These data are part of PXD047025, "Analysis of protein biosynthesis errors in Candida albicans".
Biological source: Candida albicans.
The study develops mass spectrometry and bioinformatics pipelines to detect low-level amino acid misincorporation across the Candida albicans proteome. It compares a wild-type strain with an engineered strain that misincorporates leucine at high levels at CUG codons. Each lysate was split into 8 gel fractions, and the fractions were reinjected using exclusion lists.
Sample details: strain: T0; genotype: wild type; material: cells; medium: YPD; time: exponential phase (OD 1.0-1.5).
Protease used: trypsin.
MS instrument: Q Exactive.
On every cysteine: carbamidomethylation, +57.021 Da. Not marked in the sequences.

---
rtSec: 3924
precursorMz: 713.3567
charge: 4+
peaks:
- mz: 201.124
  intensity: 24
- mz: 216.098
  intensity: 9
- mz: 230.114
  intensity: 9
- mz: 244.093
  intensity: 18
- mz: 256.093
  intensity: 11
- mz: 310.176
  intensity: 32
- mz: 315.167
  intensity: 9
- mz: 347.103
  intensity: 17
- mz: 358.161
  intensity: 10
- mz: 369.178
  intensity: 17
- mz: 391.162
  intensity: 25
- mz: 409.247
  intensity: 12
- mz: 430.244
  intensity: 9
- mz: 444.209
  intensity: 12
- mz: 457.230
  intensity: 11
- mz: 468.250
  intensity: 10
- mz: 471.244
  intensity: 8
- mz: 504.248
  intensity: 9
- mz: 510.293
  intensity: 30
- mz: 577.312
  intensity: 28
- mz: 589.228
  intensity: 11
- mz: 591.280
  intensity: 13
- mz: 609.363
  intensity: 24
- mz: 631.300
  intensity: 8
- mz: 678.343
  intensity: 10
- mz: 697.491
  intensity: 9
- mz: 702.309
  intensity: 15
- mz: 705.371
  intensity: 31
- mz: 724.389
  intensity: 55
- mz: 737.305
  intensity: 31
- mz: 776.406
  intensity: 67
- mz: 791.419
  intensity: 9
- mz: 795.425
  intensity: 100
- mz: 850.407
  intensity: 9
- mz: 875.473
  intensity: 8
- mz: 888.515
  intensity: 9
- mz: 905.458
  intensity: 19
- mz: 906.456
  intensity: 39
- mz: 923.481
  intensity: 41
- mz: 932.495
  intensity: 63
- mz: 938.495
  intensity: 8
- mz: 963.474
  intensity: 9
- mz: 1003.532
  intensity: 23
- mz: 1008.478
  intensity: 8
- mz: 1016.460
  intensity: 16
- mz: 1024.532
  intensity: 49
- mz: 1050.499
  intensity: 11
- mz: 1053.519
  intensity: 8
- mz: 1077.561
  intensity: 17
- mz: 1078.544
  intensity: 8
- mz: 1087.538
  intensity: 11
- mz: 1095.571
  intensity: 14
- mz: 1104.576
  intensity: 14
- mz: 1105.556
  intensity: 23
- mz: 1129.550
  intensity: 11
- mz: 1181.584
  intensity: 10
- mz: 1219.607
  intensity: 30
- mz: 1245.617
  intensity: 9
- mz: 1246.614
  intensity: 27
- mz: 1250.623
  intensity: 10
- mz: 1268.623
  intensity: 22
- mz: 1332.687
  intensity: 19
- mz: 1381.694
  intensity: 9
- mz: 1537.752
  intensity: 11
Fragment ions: 310.176 is y2 +YK | 409.247 is y3 +V | 510.293 is y4 +T | 609.363 is y5 +V | 724.389 is y6 +D | 795.425 is y7 +A | 923.481 is y8 +Q | 1024.532 is y9 +T | 1095.571 is y10 +A | 201.124 is b2 +SL | 315.167 is b3 +N | 444.209 is b4 +E | 591.280 is b5 +F | 1105.556 is b10 | 1268.623 is b11 +Y | 1381.694 is b12 +I | 906.456 is y8-NH3 | 1077.561 is y10-H2O | 1078.544 is y10-NH3 | 1087.538 is b10-H2O | 216.098 is NE-CO internal | 230.114 is TQ internal | 244.093 is NE internal | 391.162 is NEF internal | 504.248 is LNEF internal
Candidate: SLNEFLADKSYIDGTTATQADVTVYK
Estimated confidence: 0.99
Formula: C126H196N30O45 | Monoisotopic mass: 2849.3971 Da | Mass error: +0.2 ppm | Explained intensity: 49% | Protein: Translation elongation factor 1 subunit beta (EFB1, A0A1D8PM35) | Protein positions: 14-39 | Taxon: Candida albicans | Precursor neutral mass: 2849.398 Da